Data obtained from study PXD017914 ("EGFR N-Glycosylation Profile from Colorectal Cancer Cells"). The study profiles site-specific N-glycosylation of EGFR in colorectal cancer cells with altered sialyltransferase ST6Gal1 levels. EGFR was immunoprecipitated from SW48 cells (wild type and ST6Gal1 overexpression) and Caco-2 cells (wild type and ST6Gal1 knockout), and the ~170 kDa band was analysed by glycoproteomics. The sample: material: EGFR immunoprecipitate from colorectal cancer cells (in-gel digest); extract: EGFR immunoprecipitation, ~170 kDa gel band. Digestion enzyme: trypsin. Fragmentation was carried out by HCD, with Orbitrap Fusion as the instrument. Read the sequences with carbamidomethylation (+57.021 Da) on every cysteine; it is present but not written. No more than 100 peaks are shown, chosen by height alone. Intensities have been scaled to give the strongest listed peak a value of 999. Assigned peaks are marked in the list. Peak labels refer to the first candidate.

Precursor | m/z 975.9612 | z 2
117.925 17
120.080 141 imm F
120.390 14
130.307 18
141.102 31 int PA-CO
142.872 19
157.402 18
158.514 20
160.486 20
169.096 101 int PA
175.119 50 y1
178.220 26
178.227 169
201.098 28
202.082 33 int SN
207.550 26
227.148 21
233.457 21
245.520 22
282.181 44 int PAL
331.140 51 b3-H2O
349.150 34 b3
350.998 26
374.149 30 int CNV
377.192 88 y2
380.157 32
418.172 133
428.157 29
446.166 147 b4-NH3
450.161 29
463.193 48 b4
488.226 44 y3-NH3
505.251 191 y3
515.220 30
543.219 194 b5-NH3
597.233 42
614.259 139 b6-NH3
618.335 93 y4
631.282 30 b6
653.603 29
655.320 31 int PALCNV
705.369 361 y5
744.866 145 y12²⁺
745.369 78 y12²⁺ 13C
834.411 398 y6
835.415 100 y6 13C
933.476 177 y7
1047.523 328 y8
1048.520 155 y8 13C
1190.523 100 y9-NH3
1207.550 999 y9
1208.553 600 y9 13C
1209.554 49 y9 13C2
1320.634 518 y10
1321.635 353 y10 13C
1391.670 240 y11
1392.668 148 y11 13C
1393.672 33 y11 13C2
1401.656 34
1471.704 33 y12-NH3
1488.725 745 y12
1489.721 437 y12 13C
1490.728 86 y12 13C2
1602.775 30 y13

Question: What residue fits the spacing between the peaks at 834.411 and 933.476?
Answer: The interval measures 99.065 and matches valine (V), residue mass 99.068.

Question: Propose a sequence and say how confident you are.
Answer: FSNNPALCNVESIQW[+15.9949]R
Estimated confidence: good

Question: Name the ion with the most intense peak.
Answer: m/z 1207.550 corresponds to y9, i.e. the last 9 residues (CNVESIQWR), charge 1+.

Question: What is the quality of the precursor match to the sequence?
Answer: Calculated m/z 975.9600 implies an error of +1.3 ppm.

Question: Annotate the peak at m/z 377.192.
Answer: The identity of the m/z 377.192 peak is y2: the last 2 residues (WR), charge 1+.

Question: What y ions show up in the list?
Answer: y1, y2, y3, y4, y5, y6, y7, y8, y9, y10, y11, y12 and y13.